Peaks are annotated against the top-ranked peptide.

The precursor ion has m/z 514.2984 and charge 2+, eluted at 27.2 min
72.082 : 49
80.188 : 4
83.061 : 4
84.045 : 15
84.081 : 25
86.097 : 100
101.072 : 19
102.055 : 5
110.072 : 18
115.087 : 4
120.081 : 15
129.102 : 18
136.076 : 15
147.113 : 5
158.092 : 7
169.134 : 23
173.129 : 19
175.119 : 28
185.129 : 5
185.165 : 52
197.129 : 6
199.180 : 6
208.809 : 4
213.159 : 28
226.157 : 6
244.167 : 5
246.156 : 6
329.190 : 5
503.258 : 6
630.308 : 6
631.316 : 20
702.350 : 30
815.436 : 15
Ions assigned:
86.097,imm. L/I
185.165,a2
72.082,imm. V
702.350,y6
175.119,y1
213.159,b2
631.316,y5
101.072,imm. Q
815.436,y7
84.045,imm. E-H2O
158.092,y1-NH3
246.156,y2
503.258,y4
102.055,imm. E
185.129,internal-LA
Likeliest peptide: VLLAQQEAR
Match probability: 99%
Chemical formula: C44H78N14O14 | Calculated monoisotopic mass: 1026.5822 Da | Neutral mass: 1026.582 Da

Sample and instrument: Origin (species): Homo sapiens. Sample details: strain: Flp-In T-REx HEK293; material: cell lysate; genotype: stable expression of EGFP-CALCOCO1; treatment: bait: EGFP-CALCOCO1; extract: GFP immunoprecipitate. Proteolysis was carried out with trypsin. Instrument and fragmentation method: Q Exactive, HCD.